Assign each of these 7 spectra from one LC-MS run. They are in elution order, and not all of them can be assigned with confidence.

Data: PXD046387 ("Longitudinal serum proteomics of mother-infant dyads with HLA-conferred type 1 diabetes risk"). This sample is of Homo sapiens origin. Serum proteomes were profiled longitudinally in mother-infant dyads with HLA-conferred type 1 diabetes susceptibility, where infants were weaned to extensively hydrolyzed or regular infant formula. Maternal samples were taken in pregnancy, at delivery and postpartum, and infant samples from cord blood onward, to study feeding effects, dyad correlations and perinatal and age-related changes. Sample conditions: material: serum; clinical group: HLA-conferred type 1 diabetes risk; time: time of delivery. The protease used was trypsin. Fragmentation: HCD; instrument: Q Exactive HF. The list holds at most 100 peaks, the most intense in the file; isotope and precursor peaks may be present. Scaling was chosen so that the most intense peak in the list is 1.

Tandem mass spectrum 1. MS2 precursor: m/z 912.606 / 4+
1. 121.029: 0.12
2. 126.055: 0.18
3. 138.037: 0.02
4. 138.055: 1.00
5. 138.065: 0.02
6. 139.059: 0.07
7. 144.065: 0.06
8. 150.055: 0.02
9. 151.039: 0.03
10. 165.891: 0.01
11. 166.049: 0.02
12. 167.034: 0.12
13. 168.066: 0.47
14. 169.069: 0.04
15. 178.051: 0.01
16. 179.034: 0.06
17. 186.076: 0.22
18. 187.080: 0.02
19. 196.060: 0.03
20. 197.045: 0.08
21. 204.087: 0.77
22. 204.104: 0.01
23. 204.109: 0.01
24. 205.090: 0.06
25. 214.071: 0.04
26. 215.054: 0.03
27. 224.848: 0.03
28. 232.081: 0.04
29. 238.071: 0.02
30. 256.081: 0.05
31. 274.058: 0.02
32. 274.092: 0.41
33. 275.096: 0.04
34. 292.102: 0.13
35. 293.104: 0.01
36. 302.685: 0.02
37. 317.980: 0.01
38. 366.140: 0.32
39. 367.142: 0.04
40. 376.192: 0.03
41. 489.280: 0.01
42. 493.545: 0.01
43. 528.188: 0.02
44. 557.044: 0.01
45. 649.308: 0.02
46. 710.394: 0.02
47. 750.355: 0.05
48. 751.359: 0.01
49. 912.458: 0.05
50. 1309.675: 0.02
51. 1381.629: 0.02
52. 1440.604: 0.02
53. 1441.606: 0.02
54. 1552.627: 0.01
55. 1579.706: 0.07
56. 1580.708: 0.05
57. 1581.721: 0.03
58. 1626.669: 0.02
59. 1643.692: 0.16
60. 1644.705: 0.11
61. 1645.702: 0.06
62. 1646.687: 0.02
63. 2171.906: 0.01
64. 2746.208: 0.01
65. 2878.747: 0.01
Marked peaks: y3 at 376.192, y4 at 489.280, y5 at 649.308, y6 at 750.355, oxonium HexNAc fragment at 138.055, oxonium HexNAc fragment at 144.065, oxonium HexNAc-2H2O at 168.066, oxonium HexNAc-H2O at 186.076, oxonium HexNAc at 204.087, oxonium NeuAc-H2O at 274.092, oxonium NeuAc at 292.102, oxonium HexHexNAc at 366.140, oxonium Hex2HexNAc at 528.188, Y0 at 1440.604, Y1 at 1643.692, oxonium HexNAc fragment iso1 at 139.059, oxonium HexNAc-2H2O iso1 at 169.069, oxonium HexNAc-H2O iso1 at 187.080, oxonium HexNAc iso1 at 205.090, oxonium NeuAc-H2O iso1 at 275.096, oxonium NeuAc iso1 at 293.104, oxonium HexHexNAc iso1 at 367.142, y6 iso1 at 751.359, Y0 iso1 at 1441.606, Y1 iso1 at 1644.705, Y1 iso2 at 1645.702
First choice: M(ox)DGASN(HexNAc4Hex5NeuAc2)VTC(cam)INSR at M+2
Assignment confidence: 90%
Molecular formula: C138H229N25O84S2; Monoisotopic mass: 3644.3858 Da; Intensity explained: 75%; Organism: Homo sapiens

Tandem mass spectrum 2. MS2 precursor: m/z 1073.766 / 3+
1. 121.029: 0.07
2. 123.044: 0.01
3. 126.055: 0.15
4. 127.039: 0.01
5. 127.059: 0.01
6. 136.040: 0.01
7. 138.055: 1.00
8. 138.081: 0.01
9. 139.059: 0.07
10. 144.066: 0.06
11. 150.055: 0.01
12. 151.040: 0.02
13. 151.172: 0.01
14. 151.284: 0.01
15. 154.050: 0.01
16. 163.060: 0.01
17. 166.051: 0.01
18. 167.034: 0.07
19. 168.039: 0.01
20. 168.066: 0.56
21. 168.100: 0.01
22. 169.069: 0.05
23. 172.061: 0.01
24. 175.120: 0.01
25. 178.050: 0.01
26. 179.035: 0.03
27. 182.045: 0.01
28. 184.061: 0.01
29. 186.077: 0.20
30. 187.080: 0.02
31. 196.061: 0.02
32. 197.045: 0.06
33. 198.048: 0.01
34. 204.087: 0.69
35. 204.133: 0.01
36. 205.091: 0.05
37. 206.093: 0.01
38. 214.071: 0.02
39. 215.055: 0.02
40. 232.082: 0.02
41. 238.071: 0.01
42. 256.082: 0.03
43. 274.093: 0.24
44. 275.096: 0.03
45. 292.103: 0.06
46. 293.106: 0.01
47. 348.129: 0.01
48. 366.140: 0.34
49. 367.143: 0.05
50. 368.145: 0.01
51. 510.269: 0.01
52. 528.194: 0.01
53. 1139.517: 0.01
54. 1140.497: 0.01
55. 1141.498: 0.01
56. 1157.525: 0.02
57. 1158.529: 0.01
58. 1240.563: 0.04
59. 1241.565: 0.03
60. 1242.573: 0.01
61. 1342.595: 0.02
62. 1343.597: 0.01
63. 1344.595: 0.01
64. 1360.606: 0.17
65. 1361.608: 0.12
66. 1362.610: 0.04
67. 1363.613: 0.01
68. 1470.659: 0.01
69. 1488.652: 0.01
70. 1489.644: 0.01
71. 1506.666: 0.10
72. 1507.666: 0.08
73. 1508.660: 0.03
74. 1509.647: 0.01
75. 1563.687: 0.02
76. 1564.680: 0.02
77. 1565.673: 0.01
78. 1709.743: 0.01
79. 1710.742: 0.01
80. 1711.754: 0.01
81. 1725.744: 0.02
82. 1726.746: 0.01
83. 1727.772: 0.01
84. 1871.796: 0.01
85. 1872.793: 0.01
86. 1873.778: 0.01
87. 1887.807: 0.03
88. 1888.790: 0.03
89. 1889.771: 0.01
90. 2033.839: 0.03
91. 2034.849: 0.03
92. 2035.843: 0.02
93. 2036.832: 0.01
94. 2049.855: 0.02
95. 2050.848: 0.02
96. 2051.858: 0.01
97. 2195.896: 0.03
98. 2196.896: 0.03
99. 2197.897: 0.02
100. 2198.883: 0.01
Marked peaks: none
First choice: no confident match

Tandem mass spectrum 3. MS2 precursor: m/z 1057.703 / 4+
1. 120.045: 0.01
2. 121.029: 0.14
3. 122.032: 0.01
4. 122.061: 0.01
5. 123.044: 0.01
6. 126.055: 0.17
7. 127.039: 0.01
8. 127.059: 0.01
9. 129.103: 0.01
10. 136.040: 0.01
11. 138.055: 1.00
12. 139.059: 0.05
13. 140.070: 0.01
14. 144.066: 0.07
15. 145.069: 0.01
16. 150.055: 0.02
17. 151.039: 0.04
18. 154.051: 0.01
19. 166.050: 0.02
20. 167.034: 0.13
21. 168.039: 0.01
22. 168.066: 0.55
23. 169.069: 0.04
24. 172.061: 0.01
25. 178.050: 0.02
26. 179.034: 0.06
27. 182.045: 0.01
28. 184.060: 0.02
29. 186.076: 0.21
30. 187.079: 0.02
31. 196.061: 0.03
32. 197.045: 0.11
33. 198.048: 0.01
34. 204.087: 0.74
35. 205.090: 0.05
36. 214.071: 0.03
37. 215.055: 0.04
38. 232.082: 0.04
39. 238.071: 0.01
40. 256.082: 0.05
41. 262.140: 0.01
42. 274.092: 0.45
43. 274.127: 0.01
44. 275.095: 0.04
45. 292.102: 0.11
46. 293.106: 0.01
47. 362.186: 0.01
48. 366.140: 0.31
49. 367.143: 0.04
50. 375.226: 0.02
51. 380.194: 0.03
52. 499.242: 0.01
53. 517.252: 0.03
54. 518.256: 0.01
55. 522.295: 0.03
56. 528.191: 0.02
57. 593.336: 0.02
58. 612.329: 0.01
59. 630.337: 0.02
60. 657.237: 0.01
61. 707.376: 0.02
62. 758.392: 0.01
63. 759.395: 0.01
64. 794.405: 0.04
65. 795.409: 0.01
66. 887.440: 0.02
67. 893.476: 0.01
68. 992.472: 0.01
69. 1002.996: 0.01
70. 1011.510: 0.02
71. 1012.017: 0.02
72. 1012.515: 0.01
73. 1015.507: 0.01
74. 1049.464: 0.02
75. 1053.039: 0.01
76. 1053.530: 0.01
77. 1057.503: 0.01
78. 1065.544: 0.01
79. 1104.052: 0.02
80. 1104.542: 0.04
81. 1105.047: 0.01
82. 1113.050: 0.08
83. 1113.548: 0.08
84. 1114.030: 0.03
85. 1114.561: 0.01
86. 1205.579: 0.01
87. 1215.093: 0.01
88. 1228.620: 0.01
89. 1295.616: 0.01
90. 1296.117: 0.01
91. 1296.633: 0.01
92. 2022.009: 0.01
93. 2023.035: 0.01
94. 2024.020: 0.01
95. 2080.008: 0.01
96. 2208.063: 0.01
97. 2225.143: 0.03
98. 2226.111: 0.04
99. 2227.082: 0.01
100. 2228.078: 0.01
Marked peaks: y2 at 262.140, y3 at 375.226, y4 at 522.295, y5 at 593.336, y6 at 707.376, y7 at 794.405, y8 at 893.476, b3 at 380.194, b4 at 517.252, b5 at 630.337, b6 at 758.392, b7 at 887.440, y1-H2O at 129.103, oxonium HexNAc fragment at 138.055, oxonium HexNAc fragment at 144.066, oxonium HexNAc-2H2O at 168.066, oxonium HexNAc-H2O at 186.076, oxonium HexNAc at 204.087, oxonium NeuAc-H2O at 274.092, oxonium NeuAc at 292.102, oxonium HexHexNAc at 366.140, oxonium Hex2HexNAc at 528.191, oxonium HexHexNAcNeuAc at 657.237, Y0++ at 1011.510, Y1++ at 1113.050, Y3++ at 1295.616, Y0 at 2022.009, oxonium HexNAc fragment iso1 at 139.059, oxonium HexNAc fragment iso1 at 145.069, oxonium HexNAc-2H2O iso1 at 169.069, oxonium HexNAc-H2O iso1 at 187.079, oxonium HexNAc iso1 at 205.090, oxonium NeuAc-H2O iso1 at 275.095, oxonium NeuAc iso1 at 293.106, oxonium HexHexNAc iso1 at 367.143, b4 iso1 at 518.256, b6 iso1 at 759.395, y7 iso1 at 795.409, Y0++ iso1 at 1012.017, Y0++ iso2 at 1012.515, Y1++ iso1 at 1113.548, Y3++ iso1 at 1296.117
First choice: ELHHLQEQN(HexNAc4Hex5NeuAc2)VSNAFLDK at M+1
Assignment confidence: 90%
Molecular formula: C172H272N32O90; Monoisotopic mass: 4225.7691 Da; Intensity explained: 74%; Organism: Homo sapiens

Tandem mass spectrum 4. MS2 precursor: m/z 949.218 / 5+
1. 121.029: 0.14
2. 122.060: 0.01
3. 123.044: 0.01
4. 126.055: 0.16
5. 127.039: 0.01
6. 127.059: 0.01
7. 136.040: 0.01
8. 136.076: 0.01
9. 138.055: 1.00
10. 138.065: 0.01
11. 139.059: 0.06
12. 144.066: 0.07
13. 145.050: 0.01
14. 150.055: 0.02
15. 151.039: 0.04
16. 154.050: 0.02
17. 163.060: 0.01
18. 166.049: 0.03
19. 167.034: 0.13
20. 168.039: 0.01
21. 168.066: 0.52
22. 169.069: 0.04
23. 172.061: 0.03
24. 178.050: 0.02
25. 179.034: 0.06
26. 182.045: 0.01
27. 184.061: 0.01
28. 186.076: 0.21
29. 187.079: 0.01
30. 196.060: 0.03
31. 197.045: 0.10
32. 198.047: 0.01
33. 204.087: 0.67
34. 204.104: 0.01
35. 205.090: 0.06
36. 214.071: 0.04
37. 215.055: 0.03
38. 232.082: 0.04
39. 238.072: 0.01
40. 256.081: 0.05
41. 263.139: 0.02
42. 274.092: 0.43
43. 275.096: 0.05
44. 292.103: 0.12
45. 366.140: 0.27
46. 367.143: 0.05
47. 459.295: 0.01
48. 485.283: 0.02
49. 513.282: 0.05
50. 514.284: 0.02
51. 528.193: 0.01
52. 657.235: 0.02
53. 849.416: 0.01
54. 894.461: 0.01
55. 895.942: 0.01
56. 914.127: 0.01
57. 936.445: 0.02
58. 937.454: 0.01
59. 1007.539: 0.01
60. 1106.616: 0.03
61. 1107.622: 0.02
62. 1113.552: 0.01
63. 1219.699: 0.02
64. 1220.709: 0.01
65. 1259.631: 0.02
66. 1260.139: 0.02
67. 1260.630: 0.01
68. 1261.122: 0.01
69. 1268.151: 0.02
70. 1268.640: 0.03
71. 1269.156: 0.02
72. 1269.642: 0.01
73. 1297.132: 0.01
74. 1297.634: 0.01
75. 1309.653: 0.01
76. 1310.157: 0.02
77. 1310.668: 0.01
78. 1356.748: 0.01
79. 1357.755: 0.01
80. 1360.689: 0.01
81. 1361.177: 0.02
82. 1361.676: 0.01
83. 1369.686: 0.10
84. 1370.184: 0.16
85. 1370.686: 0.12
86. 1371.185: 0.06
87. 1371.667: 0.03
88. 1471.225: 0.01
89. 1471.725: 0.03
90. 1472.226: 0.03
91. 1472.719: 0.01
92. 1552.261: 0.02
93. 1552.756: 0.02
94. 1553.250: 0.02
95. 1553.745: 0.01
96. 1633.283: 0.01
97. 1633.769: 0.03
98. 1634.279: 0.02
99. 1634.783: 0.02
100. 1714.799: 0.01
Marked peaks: y4 at 459.295, y7 at 849.416, y8 at 936.445, b2 at 263.139, b4 at 513.282, b7 at 894.461, b8 at 1007.539, b9 at 1106.616, b10 at 1219.699, oxonium HexNAc fragment at 138.055, oxonium HexNAc fragment at 144.066, oxonium HexNAc-2H2O at 168.066, oxonium HexNAc-H2O at 186.076, oxonium HexNAc at 204.087, oxonium NeuAc-H2O at 274.092, oxonium NeuAc at 292.103, oxonium HexHexNAc at 366.140, oxonium Hex2HexNAc at 528.193, oxonium HexHexNAcNeuAc at 657.235, Y0++ at 1268.151, Y1++ at 1369.686, Y2++ at 1471.225, Y3++ at 1552.261, imm. Y at 136.076, oxonium HexNAc fragment iso1 at 139.059, oxonium HexNAc-2H2O iso1 at 169.069, oxonium HexNAc-H2O iso1 at 187.079, oxonium HexNAc iso1 at 205.090, oxonium NeuAc-H2O iso1 at 275.096, oxonium HexHexNAc iso1 at 367.143, b4 iso1 at 514.284, y8 iso1 at 937.454, b9 iso1 at 1107.622, b10 iso1 at 1220.709, Y1++ iso1 at 1370.184, Y1++ iso2 at 1370.686, Y1++ iso3 at 1371.185, Y2++ iso1 at 1471.725, Y2++ iso2 at 1472.226, Y2++ iso3 at 1472.719, Y3++ iso1 at 1552.756, Y3++ iso2 at 1553.250, Y3++ iso3 at 1553.745
First choice: VYIHPFHLVIHN(HexNAc4Hex5NeuAc2)ESTC(cam)EQLAK at M+2
Assignment confidence: 90%
Molecular formula: C199H311N37O93S; Monoisotopic mass: 4739.0465 Da; Intensity explained: 75%; Organism: Homo sapiens

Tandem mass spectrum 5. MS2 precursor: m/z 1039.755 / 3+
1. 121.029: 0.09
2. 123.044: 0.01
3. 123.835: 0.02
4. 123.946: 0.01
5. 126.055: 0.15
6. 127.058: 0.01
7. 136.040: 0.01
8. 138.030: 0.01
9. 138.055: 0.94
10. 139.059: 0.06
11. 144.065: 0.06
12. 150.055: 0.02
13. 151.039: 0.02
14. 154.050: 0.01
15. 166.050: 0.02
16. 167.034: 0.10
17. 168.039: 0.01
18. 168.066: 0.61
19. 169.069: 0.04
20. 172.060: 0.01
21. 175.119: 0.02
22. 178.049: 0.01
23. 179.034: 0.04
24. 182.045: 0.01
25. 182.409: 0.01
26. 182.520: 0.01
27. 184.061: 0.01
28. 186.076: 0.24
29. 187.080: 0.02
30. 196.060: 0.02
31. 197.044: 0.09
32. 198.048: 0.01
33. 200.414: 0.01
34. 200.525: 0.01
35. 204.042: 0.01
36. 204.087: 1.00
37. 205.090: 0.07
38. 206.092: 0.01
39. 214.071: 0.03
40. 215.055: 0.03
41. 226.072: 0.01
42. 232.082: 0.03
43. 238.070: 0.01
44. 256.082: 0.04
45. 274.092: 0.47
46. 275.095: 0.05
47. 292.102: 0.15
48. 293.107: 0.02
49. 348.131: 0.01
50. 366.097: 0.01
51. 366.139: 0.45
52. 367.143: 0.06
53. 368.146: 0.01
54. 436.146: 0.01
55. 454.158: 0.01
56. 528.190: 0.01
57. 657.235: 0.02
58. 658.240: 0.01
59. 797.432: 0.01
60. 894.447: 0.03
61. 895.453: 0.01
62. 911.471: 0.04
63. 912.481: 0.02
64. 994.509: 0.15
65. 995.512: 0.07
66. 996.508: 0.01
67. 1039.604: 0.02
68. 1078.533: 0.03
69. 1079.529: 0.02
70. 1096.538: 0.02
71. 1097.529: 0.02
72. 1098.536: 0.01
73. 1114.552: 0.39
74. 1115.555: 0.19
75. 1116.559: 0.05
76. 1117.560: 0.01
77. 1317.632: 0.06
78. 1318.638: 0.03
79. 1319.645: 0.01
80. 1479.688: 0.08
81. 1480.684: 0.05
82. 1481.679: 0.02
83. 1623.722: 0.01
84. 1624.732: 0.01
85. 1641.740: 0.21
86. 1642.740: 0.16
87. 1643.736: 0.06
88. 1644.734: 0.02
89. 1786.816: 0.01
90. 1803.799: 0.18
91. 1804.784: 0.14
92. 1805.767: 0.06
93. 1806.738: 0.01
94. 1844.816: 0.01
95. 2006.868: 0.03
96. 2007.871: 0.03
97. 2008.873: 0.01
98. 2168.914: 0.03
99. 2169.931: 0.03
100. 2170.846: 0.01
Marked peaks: none
First choice: no peptide assigned

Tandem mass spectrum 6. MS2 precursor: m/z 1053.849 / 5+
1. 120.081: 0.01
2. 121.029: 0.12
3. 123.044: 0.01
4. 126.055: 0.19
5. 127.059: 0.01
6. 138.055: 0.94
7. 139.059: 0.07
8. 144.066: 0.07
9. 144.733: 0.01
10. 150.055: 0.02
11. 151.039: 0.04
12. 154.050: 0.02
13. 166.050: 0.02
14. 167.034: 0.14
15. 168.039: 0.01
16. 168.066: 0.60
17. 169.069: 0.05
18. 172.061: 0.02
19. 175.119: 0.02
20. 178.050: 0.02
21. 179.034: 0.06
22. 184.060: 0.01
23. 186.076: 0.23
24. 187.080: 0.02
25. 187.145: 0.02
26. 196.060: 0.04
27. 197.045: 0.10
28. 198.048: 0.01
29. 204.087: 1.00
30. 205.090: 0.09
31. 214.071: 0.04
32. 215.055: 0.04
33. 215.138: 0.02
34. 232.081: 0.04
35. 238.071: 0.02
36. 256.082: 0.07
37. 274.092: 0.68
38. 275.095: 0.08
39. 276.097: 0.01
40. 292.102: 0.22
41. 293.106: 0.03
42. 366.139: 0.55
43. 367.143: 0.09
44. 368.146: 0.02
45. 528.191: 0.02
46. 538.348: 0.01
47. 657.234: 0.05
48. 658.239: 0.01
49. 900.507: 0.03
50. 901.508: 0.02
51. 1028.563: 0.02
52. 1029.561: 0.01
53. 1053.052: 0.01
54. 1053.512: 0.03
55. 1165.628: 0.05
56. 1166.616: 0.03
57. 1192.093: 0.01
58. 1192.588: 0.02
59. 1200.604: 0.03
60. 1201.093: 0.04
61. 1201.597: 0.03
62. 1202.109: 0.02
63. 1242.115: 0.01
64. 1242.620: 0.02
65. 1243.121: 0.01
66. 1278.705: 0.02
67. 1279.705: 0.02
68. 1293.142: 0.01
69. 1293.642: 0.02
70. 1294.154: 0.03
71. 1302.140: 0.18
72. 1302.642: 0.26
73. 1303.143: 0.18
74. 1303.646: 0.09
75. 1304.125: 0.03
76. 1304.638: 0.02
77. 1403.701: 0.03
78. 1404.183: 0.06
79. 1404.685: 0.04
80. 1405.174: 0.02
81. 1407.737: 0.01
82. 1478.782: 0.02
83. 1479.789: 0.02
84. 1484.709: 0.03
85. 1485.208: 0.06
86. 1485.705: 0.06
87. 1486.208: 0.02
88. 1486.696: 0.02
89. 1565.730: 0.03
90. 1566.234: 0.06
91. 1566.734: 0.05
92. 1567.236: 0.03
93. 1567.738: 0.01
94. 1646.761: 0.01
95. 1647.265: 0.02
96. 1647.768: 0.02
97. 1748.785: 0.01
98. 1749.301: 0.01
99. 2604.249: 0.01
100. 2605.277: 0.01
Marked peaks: y1 at 175.119, y4 at 538.348, y7 at 900.507, y8 at 1028.563, y9 at 1165.628, y10 at 1278.705, y11 at 1407.737, y12 at 1478.782, oxonium HexNAc fragment at 138.055, oxonium HexNAc fragment at 144.066, oxonium HexNAc-2H2O at 168.066, oxonium HexNAc-H2O at 186.076, oxonium HexNAc at 204.087, oxonium HexHexNAc at 366.139, oxonium Hex2HexNAc at 528.191, Y0++ at 1200.604, Y1++ at 1302.140, Y2++ at 1403.701, Y3++ at 1484.709, Y4++ at 1565.730, Y5++ at 1646.761, int(LT-CO) at 187.145, int(LT) at 215.138, imm. F at 120.081, oxonium HexNAc fragment iso1 at 139.059, oxonium HexNAc-2H2O iso1 at 169.069, oxonium HexNAc-H2O iso1 at 187.080, oxonium HexNAc iso1 at 205.090, oxonium HexHexNAc iso1 at 367.143, oxonium HexHexNAc iso2 at 368.146, y7 iso1 at 901.508, y8 iso1 at 1029.561, y10 iso1 at 1279.705, Y1++ iso1 at 1302.642, Y1++ iso2 at 1303.143, Y1++ iso3 at 1303.646, y12 iso1 at 1479.789, Y3++ iso1 at 1485.208, Y3++ iso2 at 1485.705, Y3++ iso3 at 1486.208, Y4++ iso1 at 1566.234, Y4++ iso2 at 1566.734, Y4++ iso3 at 1567.236, Y5++ iso1 at 1647.265, Y5++ iso2 at 1647.768
First choice: FNLTETSEAEIHQSFQHLLR with an N-glycan of about 2864 Da, composition not settled, taking the precursor as the M+1 isotope peak
Assignment confidence: 90%

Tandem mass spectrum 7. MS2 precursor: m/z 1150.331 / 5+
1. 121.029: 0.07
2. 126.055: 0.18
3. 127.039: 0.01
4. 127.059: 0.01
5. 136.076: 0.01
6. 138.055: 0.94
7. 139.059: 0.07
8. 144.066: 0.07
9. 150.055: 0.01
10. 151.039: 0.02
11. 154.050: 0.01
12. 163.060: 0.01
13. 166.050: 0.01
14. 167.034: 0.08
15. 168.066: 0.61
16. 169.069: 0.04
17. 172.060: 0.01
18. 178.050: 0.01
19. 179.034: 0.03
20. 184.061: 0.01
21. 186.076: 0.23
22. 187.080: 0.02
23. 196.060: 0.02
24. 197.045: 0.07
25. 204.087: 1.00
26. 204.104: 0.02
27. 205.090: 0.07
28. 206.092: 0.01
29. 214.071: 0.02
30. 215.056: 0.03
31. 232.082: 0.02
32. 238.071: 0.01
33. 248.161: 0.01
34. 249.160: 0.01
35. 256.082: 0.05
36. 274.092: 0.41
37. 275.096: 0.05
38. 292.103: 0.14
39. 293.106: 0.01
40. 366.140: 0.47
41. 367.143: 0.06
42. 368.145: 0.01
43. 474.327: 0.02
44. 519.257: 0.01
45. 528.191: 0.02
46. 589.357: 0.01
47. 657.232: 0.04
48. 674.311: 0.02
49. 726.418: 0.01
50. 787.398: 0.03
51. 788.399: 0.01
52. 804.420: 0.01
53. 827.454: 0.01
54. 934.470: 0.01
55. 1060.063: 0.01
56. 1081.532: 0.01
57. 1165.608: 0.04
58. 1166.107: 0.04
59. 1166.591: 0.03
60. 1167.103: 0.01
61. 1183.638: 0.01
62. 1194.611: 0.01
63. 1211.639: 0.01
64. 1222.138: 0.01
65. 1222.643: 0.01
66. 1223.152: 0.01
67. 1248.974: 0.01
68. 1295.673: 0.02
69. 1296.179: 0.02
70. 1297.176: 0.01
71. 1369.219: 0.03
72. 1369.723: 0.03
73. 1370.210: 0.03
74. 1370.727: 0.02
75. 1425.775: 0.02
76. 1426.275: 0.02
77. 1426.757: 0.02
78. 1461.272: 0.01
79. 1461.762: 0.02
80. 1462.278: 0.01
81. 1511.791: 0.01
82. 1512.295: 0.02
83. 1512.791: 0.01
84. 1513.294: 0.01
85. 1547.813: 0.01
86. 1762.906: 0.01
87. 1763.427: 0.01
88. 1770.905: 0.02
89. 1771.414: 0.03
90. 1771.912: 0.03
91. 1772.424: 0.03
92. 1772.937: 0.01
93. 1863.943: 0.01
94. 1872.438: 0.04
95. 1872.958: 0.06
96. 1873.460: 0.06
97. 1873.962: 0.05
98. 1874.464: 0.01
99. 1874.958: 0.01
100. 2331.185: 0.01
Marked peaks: y4 at 474.327, y7 at 827.454, y10 at 1183.638, y12 at 1425.775, y20++ at 1165.608, y22++ at 1295.673, y23++ at 1369.219, y25++ at 1461.272, y26++ at 1511.791, b5 at 519.257, b8 at 804.420, b11 at 1211.639, y10-NH3 at 1166.591, b7-NH3 at 674.311, b8-NH3 at 787.398, b9-NH3 at 934.470, b10-NH3 at 1081.532, b11-NH3 at 1194.611, oxonium HexNAc fragment at 138.055, oxonium HexNAc fragment at 144.066, oxonium HexNAc-2H2O at 168.066, oxonium HexNAc-H2O at 186.076, oxonium HexNAc at 204.087, oxonium NeuAc-H2O at 274.092, oxonium NeuAc at 292.103, oxonium HexHexNAc at 366.140, oxonium Hex2HexNAc at 528.191, oxonium HexHexNAcNeuAc at 657.232, Y0++ at 1770.905, Y1++ at 1872.438, imm. Y at 136.076, oxonium HexNAc fragment iso1 at 139.059, oxonium HexNAc-2H2O iso1 at 169.069, oxonium HexNAc-H2O iso1 at 187.080, oxonium HexNAc iso1 at 205.090, oxonium HexNAc iso2 at 206.092, oxonium NeuAc-H2O iso1 at 275.096, oxonium NeuAc iso1 at 293.106, oxonium HexHexNAc iso1 at 367.143, oxonium HexHexNAc iso2 at 368.145, b8-NH3 iso1 at 788.399, y20++ iso1 at 1166.107, y22++ iso1 at 1296.179, y23++ iso1 at 1369.723, y25++ iso1 at 1461.762, y26++ iso1 at 1512.295, y26++ iso2 at 1512.791, y26++ iso3 at 1513.294, Y0++ iso1 at 1771.414, Y0++ iso2 at 1771.912, Y0++ iso3 at 1772.424
First choice: YLGN(HexNAc4Hex5NeuAc2)ATAIFFLPDEGKLQHLENELTHDIITK at M+2
Assignment confidence: 90%
Molecular formula: C246H386N46O110; Monoisotopic mass: 5744.6025 Da; Intensity explained: 81%; Organism: Homo sapiens